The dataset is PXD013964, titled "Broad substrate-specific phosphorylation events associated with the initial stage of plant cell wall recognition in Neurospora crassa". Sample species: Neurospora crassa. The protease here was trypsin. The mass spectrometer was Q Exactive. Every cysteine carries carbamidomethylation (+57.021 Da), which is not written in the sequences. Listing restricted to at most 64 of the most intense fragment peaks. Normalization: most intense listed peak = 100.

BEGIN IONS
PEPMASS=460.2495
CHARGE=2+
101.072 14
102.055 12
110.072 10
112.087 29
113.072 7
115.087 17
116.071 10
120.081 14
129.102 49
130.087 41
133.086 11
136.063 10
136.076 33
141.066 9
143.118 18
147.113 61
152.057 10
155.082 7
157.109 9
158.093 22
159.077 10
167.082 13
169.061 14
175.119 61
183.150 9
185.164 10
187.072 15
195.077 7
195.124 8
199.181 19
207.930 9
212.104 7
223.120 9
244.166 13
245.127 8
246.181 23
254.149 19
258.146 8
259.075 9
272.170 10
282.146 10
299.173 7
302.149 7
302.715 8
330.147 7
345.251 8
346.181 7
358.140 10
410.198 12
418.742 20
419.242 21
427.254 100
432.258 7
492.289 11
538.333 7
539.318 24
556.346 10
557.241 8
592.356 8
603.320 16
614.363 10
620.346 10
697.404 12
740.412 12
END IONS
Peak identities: y1 +K at 147.11 | y2 +V at 246.18 | y3 +V at 345.25 | y4 +M(+15.99) at 492.29 | y5 +Q at 620.35 | b2 +EG at 187.07 | y1-H2O at 129.10 | y1-NH3 at 130.09 | y5-CH4SO at 556.35 | y5-NH3 at 603.32 | b2-H2O at 169.06 | b3-H2O at 282.15 | b5-H2O at 557.24 | a1 at 102.06 | a2 at 159.08 | GIQ internal at 299.17 | M(+15.99)VV internal at 346.18 | imm. Q at 101.07
Assignment: EGIQM(+15.99)VVK (confidence 0.99)
Formula: C39H70N10O13S; Theoretical neutral mass: 918.4845 Da; Mass error: -0.0 ppm; Matched intensity: 32%; Bonds covered: 6 of 7; Protein match: Uncharacterized protein (NCU09693, V5IL77); Organism: Neurospora crassa; Order taken from the database: E1-G2